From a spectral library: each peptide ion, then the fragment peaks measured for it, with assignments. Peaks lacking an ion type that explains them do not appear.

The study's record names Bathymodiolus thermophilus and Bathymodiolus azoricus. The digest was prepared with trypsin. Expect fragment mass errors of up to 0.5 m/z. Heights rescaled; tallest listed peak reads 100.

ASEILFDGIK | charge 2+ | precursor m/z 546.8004
288.2 34 b3
373.4 17 a4
401.3 19 b4
432.4 26 y4
433.5 10 y4 M+1
511.4 9 y9²⁺
514.2 80 b5
537.8 51 prec-H2O²⁺
579.3 100 y5
580.4 46 y5 M+1
692.5 97 y6
693.6 43 y6 M+1
805.5 28 y7
928.6 5 b9-H2O
934.8 14 y8
946.8 18 b9
Reliability: confident, 99%